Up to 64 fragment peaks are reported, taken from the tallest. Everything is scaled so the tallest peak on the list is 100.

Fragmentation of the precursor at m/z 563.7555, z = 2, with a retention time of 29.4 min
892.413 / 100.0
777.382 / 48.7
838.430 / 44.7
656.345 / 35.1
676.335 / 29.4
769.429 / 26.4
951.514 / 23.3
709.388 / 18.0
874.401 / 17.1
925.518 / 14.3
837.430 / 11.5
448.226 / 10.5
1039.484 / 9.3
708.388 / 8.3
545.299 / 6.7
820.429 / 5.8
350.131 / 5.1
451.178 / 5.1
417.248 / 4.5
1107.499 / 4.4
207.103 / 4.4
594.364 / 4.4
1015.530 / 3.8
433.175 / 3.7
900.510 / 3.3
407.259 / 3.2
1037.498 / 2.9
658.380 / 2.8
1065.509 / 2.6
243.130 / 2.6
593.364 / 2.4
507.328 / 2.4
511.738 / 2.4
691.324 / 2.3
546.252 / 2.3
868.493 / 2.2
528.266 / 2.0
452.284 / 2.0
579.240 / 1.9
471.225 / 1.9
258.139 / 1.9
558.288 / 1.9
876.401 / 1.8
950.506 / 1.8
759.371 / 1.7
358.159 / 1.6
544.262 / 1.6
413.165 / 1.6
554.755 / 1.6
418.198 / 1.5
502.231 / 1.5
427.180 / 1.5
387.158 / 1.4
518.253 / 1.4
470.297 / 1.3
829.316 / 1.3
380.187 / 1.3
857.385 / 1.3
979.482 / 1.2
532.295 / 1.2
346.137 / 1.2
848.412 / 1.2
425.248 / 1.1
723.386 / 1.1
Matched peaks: 350.131 is b3, 380.187 is y6-H2O 2+, 448.226 is y3, 451.178 is b4, 546.252 is b5-H2O, 554.755 is precursor-H2O 2+, 676.335 is y5, 759.371 is y6-H2O, 777.382 is y6, 874.401 is y7-H2O, 892.413 is y7, 1039.484 is y8
Candidates:
* SFDTLDSWR (prob. 99%)
Molecular formula: C50H71N13O17 | Precursor mass error: -11.2 ppm | Intensity explained: 45% | Bonds covered: 5 of 8 | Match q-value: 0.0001 | Protein: Uncharacterized protein (PDIGIT_LOCUS14524, A0A9W4XRV9) | Organism: Periconia digitata | Residues the ladder does not order: L5-D6, S7-R9
Probably co-isolated: TVGVLPPTWR (2+, m/z 563.32): 656.345 is y5, 769.429 is y6, 868.493 is y7, 925.518 is y8

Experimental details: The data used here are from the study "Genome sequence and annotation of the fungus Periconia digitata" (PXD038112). The material is from Periconia digitata. The sample: strain: Y3 (CNCM I-4278); material: mycelium. Digestion was done with trypsin. Analysis was carried out on timsTOF Pro.